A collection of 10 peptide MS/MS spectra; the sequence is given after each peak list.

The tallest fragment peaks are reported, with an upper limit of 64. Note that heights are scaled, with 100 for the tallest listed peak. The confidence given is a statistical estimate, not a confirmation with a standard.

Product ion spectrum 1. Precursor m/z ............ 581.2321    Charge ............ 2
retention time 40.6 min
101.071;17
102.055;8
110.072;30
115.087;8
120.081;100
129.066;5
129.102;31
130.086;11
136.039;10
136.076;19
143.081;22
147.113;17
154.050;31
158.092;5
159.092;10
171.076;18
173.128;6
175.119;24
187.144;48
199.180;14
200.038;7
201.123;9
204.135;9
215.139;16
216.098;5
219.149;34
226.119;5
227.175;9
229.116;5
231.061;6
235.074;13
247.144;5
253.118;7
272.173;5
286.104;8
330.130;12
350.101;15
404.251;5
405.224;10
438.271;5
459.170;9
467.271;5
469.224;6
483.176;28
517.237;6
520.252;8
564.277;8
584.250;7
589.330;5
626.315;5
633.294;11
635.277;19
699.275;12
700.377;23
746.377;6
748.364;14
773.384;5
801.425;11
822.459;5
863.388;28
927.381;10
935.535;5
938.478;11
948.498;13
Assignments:
m/z 120.08: imm. F
m/z 158.09: y1-NH3
m/z 171.08: b2-CH4SO
m/z 175.12: y1
m/z 235.07: b2
m/z 286.10: b3-CH4SO
m/z 350.10: b3
m/z 405.22: y3-CH4SO
m/z 459.17: internal-DIDD
m/z 469.22: y3
m/z 520.25: y4-CH4SO
m/z 584.25: y4
m/z 635.28: y5-CH4SO
m/z 699.28: y5
m/z 748.36: y6-CH4SO
m/z 863.39: y7-CH4SO
m/z 927.38: y7
Proposed sequence: SM[Oxidation]DIDDFM[Oxidation]R
Probability correct: 99%

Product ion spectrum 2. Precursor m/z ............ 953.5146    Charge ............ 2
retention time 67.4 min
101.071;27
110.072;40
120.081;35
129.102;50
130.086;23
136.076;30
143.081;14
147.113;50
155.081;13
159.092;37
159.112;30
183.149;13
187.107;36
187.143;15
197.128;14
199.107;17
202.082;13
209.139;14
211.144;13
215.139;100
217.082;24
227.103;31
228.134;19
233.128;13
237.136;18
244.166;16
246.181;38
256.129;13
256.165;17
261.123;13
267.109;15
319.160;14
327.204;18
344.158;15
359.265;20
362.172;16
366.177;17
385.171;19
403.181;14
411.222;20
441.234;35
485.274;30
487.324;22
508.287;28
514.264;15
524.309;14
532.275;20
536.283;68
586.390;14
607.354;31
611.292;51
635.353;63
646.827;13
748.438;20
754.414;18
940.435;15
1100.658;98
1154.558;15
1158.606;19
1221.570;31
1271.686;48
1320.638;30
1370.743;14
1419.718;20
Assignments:
m/z 101.07: imm. Q
m/z 110.07: imm. H
m/z 129.10: a2
m/z 130.09: y1-NH3
m/z 147.11: y1
m/z 246.18: y2
m/z 327.20: internal-VLN
m/z 359.27: y3
m/z 366.18: internal-EHV
m/z 487.32: y4
m/z 508.29: a5
m/z 514.26: y9-NH3++
m/z 536.28: b5
m/z 586.39: y5
m/z 607.35: a6
m/z 611.29: b11++
m/z 635.35: b6
m/z 748.44: b7
m/z 754.41: y13++
m/z 1158.61: y10
m/z 1221.57: b11
m/z 1271.69: y11
m/z 1320.64: b12
m/z 1370.74: y12
m/z 1419.72: b13
Proposed sequence: VGIEHVLNDEDVVQIVK
Probability correct: 99%

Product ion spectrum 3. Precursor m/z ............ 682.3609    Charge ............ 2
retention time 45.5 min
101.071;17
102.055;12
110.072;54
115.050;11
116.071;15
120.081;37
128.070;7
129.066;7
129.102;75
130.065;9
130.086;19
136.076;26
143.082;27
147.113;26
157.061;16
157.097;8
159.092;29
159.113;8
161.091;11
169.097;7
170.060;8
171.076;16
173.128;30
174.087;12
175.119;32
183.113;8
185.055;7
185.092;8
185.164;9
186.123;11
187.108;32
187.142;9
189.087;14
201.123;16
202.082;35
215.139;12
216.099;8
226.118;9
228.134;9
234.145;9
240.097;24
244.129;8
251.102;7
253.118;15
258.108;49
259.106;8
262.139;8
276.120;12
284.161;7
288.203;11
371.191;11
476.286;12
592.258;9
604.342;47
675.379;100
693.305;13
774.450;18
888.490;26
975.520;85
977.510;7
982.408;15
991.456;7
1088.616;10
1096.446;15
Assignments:
m/z 161.09: a2
m/z 171.08: b2-H2O
m/z 175.12: y1
m/z 189.09: b2
m/z 216.10: internal-GAS
m/z 228.13: internal-VAG
m/z 258.11: b3-H2O
m/z 276.12: b3
m/z 371.19: b4-H2O
m/z 476.29: y4
m/z 604.34: y6
m/z 675.38: y7
m/z 774.45: y8
m/z 888.49: y9
m/z 975.52: y10
m/z 1088.62: y11
Proposed sequence: STSISNVAGASLTR
Probability correct: 99%

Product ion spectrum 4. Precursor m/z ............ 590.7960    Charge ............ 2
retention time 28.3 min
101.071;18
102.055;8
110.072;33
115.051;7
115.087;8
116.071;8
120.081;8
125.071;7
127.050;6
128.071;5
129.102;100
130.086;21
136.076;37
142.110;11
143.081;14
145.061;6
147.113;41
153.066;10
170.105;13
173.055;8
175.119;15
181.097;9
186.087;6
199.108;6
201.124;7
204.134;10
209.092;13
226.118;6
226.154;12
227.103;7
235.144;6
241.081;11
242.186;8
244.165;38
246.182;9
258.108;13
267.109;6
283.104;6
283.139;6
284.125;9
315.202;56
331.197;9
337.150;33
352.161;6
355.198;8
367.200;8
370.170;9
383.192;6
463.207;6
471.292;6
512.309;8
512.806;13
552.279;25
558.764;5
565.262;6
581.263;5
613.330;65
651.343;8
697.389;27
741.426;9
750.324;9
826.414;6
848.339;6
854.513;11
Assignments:
m/z 101.07: imm. Q
m/z 102.06: a1
m/z 129.10: y1-H2O
m/z 130.09: y1-NH3
m/z 147.11: y1
m/z 199.11: a2
m/z 201.12: y2-NH3
m/z 209.09: b2-H2O
m/z 227.10: b2
m/z 284.13: internal-PEG
m/z 315.20: y3
m/z 337.15: b3-H2O
m/z 383.19: internal-PEGV
m/z 471.29: y5
m/z 581.26: b5
m/z 697.39: y7
Proposed sequence: EPQEPEGVPAK
Probability correct: 98%

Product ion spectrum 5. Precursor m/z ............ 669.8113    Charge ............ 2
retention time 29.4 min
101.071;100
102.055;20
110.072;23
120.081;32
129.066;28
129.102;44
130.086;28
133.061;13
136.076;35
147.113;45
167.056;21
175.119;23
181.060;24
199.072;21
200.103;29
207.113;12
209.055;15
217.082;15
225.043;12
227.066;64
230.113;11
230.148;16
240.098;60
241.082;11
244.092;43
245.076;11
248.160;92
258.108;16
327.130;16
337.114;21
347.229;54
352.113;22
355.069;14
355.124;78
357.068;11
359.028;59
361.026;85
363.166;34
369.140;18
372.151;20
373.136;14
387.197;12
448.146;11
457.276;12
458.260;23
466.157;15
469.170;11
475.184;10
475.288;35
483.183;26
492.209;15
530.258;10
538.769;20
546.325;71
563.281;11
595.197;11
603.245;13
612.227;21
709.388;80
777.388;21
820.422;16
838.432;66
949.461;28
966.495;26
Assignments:
m/z 101.07: imm. Q
m/z 102.06: a1
m/z 129.10: y1-H2O
m/z 130.09: y1-NH3
m/z 136.08: imm. Y
m/z 147.11: y1
m/z 200.10: internal-AQ
m/z 217.08: a2
m/z 227.07: b2-H2O
m/z 230.11: internal-QE-CO
m/z 230.15: y2-H2O
m/z 240.10: internal-QE-H2O
m/z 244.09: internal-DQ
m/z 245.08: b2
m/z 248.16: y2
m/z 258.11: internal-QE
m/z 347.23: y3
m/z 355.12: b3-H2O
m/z 363.17: internal-YAQ
m/z 372.15: internal-DQQ
m/z 373.14: b3
m/z 457.28: y4-H2O
m/z 458.26: y4-NH3
m/z 475.29: y4
m/z 483.18: b4-H2O
m/z 492.21: internal-QEYA
m/z 538.77: y9-H2O++
m/z 546.33: y5
m/z 612.23: b5-H2O
m/z 709.39: y6
m/z 820.42: y7-H2O
m/z 838.43: y7
m/z 949.46: y8-NH3
m/z 966.50: y8
Proposed sequence: EDQQEYAQVTK
Probability correct: 99%

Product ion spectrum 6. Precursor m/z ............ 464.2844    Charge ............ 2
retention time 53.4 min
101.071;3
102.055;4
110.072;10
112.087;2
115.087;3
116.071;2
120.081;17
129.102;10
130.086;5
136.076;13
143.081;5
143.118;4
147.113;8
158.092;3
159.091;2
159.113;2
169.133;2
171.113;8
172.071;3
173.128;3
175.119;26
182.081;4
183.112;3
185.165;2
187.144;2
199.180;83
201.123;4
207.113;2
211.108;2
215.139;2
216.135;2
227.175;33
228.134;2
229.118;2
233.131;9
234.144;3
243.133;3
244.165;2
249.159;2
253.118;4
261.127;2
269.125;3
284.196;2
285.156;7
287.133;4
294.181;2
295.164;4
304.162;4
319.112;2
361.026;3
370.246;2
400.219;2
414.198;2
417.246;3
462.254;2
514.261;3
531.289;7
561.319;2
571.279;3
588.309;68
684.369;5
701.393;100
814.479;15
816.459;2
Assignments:
m/z 102.06: imm. E
m/z 112.09: imm. R-NH3
m/z 143.12: internal-IG-CO
m/z 158.09: y1-NH3
m/z 171.11: internal-IG
m/z 172.07: internal-GN
m/z 175.12: y1
m/z 199.18: a2
m/z 215.14: internal-LE-CO
m/z 227.18: b2
m/z 228.13: internal-NL
m/z 243.13: internal-LE
m/z 284.20: internal-LIG
m/z 285.16: internal-IGN
m/z 287.13: y2-NH3
m/z 304.16: y2
m/z 400.22: y3-NH3
m/z 414.20: internal-GNLE
m/z 417.25: y3
m/z 514.26: y4-NH3
m/z 531.29: y4
m/z 571.28: y5-NH3
m/z 588.31: y5
m/z 684.37: y6-NH3
m/z 701.39: y6
m/z 814.48: y7
Proposed sequence: LLIGNLER
Probability correct: 99%

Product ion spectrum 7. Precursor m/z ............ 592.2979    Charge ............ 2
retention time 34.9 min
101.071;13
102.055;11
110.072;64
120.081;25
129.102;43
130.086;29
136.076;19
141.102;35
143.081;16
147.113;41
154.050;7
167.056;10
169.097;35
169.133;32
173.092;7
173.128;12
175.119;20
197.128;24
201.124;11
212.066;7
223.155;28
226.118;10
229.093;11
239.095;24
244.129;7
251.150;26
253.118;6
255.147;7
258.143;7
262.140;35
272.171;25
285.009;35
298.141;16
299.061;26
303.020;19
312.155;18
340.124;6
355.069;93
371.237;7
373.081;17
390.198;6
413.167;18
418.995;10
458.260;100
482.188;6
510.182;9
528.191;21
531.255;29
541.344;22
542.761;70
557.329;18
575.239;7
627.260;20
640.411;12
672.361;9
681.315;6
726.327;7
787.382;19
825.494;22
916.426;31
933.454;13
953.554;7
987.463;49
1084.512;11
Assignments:
m/z 102.06: imm. E
m/z 110.07: imm. H
m/z 129.10: y1-H2O
m/z 130.09: y1-NH3
m/z 147.11: y1
m/z 223.16: a2
m/z 251.15: b2
m/z 258.14: y2-H2O
m/z 390.20: y3
m/z 681.32: b6
m/z 916.43: y8-NH3
m/z 933.45: y8
Proposed sequence: HLSVEDLNEK
Probability correct: 90%

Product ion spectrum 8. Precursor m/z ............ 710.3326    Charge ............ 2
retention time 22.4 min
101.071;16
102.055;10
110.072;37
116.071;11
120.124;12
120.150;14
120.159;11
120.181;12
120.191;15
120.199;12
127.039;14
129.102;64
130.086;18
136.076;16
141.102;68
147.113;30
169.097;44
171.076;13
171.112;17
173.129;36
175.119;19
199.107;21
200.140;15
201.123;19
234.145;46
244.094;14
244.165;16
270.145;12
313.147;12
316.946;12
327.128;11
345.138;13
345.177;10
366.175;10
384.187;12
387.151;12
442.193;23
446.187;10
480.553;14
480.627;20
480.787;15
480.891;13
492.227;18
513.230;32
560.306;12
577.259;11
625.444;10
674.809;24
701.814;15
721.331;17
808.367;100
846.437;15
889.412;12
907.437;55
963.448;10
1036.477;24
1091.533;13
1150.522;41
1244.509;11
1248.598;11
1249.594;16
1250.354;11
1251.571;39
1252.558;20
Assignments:
m/z 101.07: imm. Q
m/z 102.06: imm. E
m/z 129.10: y1-H2O
m/z 130.09: y1-NH3
m/z 141.10: a2
m/z 147.11: y1
m/z 169.10: b2
m/z 171.11: internal-PT-CO
m/z 199.11: internal-PT
m/z 234.15: y2
m/z 244.09: internal-NE
m/z 270.15: b3
m/z 327.13: internal-TNE-H2O
m/z 345.14: internal-TNE
m/z 345.18: y3-H2O
m/z 366.18: b4-H2O
m/z 384.19: b4
m/z 387.15: internal-QEE
m/z 442.19: internal-PTNE
m/z 446.19: internal-STQE
m/z 492.23: y4
m/z 513.23: b5
m/z 674.81: y12++
m/z 701.81: parent-NH3++
m/z 721.33: y6
m/z 808.37: y7
m/z 907.44: y8
m/z 1036.48: y9
m/z 1150.52: y10
m/z 1251.57: y11
Proposed sequence: APTNEVSTQEESK
Probability correct: 99%

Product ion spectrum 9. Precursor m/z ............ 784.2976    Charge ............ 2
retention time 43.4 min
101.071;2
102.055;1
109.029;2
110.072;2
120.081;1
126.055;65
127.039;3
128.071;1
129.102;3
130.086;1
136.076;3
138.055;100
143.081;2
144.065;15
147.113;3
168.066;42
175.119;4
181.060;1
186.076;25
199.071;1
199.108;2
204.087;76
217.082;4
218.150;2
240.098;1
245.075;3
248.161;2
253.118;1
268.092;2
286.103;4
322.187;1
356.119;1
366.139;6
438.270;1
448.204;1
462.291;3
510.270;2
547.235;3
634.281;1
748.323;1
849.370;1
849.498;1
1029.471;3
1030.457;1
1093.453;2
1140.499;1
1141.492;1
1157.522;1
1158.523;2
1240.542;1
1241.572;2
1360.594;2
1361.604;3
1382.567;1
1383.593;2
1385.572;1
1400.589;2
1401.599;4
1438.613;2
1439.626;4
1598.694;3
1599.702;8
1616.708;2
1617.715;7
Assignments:
m/z 102.06: imm. E
m/z 129.10: y1-H2O
m/z 130.09: y1-NH3
m/z 147.11: y1
m/z 217.08: a2
m/z 218.15: y2
m/z 245.08: b2
m/z 448.20: y4
m/z 547.24: y9++
m/z 634.28: y5
m/z 748.32: y6
m/z 849.37: y7
m/z 1093.45: y9
Proposed sequence: DEDDPM[Oxidation]TNWDDAK
Probability correct: 90%

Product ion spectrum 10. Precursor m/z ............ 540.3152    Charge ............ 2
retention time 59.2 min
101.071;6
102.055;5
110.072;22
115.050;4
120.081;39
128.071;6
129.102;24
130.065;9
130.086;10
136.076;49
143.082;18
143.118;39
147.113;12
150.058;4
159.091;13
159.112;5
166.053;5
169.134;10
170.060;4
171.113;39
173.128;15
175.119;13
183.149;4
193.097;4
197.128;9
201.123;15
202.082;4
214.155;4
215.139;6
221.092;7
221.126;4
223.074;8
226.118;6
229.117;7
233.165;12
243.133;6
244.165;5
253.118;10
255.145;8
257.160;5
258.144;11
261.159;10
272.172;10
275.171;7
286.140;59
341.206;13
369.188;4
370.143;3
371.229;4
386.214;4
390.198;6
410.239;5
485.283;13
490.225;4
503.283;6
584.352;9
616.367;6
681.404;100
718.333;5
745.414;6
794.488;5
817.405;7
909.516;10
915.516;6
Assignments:
m/z 143.12: a2
m/z 169.13: internal-PV-CO
m/z 171.11: b2
m/z 175.12: y1
m/z 197.13: internal-PV
m/z 201.12: internal-LD-CO
m/z 229.12: internal-LD
m/z 255.15: y2-NH3
m/z 258.14: a3
m/z 272.17: y2
m/z 286.14: b3
m/z 341.21: y6++
m/z 369.19: y3-NH3
m/z 386.21: y3
m/z 410.24: internal-PVVN
m/z 485.28: y4
m/z 584.35: y5
m/z 681.40: y6
m/z 794.49: y7
m/z 909.52: y8
Proposed sequence: GLDLPVVNPR
Probability correct: 99%

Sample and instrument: This one is from Drosophila melanogaster. Digestion of the proteins employed trypsin. MS instrument: Q Exactive | fragmentation: HCD.